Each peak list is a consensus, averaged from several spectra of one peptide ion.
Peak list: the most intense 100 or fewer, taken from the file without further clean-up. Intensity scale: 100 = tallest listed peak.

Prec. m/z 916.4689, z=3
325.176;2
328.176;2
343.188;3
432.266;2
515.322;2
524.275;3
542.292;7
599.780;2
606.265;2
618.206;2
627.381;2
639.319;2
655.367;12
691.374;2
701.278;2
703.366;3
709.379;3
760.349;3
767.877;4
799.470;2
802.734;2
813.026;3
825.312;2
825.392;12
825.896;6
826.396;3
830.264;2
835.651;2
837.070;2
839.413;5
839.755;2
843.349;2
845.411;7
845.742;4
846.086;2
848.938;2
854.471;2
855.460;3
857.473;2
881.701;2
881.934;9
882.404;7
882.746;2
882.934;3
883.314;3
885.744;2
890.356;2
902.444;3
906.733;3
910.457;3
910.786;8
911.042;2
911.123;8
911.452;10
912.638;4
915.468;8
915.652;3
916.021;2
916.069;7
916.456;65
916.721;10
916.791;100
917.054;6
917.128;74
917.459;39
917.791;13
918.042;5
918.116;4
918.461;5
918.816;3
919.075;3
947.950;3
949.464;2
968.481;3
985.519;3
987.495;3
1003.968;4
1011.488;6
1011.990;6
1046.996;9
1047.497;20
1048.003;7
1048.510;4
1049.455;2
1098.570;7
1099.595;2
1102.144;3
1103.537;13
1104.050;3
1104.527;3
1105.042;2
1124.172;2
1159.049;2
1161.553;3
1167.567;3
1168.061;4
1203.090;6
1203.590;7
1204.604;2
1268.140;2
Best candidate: LTQAQLAQMIN[Deamidated]EKPQVIQEYESGK, 0.95
Elemental formula: C119H195N31O41S
Bonds covered: 11 of 23
Peak assignments: 916.791: parent^3+i; 917.128: parent^3+2i; 916.456: parent^3; 917.459: parent^3+3i; 1047.497: y18^2+i; 1103.537: y19^2; 655.367: b6; 825.392: y14^2; 911.452: parent-NH3^3+2i; 1046.996: y18^2; 881.934: y15^2; 911.123: parent-NH3^3+i; 910.786: parent-NH3^3; 542.292: b5; 1048.003: y18^2+2i; 1203.590: y21^2+i; 1098.570: b10; 825.896: y14^2+i; 1203.090: y21^2; 1011.488: y17^2; 1011.990: y17^2+i; 839.413: b15-H2O^2; 767.877: y13^2; 1048.510: y18^2+3i; 1168.061: y20^2+i; 968.481: b9-NH3; 910.457: parent-H2O^3; 703.366: y12^2; 343.188: b3; 985.519: b9; 1104.050: y19^2+i; 524.275: b5-H2O; 1167.567: y20^2; 709.379: b7-NH3; 826.396: y14^2+2i; 627.381: a6; 639.319: y11^2; 1159.049: y20-NH3^2; 325.176: b3-H2O; 854.471: b8

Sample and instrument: The biological source of the sample is Zea mays. The peptide ions were fragmented by CID.